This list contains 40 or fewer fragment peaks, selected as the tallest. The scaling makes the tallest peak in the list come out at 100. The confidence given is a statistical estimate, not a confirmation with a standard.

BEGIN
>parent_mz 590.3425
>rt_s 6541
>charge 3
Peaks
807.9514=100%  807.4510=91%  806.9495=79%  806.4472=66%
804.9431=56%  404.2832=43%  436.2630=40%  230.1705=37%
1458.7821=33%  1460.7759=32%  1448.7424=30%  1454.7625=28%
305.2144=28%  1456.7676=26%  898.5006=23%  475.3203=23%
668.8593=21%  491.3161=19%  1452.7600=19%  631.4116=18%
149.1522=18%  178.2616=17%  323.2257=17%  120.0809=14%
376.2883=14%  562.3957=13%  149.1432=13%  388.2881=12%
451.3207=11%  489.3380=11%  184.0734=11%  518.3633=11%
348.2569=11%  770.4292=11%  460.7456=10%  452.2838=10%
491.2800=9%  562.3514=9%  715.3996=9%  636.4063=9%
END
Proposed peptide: no confident match
Precursor neutral mass: 1768.006 Da

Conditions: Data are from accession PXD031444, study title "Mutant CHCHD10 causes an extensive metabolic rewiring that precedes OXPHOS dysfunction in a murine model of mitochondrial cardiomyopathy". This sample is of Mus musculus origin. Experimental condition: material: heart. Protein digestion was performed with trypsin. Instrument: Orbitrap Fusion Lumos (fragmentation by HCD).